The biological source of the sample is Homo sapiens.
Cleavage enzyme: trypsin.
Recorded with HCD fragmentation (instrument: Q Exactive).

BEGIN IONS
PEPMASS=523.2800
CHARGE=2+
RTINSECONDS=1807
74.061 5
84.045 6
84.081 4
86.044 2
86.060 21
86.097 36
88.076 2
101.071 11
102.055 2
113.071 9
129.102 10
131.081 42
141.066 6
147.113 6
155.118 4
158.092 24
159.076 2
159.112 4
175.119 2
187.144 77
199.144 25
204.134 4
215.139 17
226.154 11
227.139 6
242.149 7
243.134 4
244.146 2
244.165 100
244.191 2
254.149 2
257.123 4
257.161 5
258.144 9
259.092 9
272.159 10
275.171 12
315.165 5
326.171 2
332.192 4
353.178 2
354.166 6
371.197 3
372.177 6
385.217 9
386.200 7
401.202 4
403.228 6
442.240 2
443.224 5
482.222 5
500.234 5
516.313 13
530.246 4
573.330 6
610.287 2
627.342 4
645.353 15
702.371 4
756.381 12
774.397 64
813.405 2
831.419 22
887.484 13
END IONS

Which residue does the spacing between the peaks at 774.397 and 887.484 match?
A gap of 113.087 fits leucine or isoleucine (L/I), residue mass 113.084.

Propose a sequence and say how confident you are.
(+57.02)-TIEELQQK
Estimated confidence: 90%
Other candidates: none found

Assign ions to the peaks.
{"y1+": 147.113, "y2+": 275.171, "y3+": 403.228, "y4+": 516.313, "y5+": 645.353, "y6+": 774.397, "y7+": 887.484, "b1+": 159.076, "b2+": 272.159, "b3+": 401.202, "b4+": 530.246, "y1-H2O+": 129.102, "y2-H2O+": 257.161, "y2-NH3+": 258.144, "y3-H2O+": 385.217, "y3-NH3+": 386.200, "y5-H2O+": 627.342, "y6-H2O+": 756.381, "b2-H2O+": 254.149, "a1+": 131.081, "a2+": 244.165, "int IE-CO": 215.139, "int LQ": 242.149, "int IE": 243.134, "int QQ": 257.123, "int EE": 259.092, "int IEE-H2O": 354.166, "int IEE": 372.177, "int EELQ": 500.234, "Imm-T": 74.061, "Imm-E-H2O": 84.045, "Imm-K-NH3": 84.081, "Imm-L/I": 86.097, "Imm-Q": 101.071, "Imm-E": 102.055}

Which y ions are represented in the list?
y1, y2, y3, y4, y5, y6 and y7.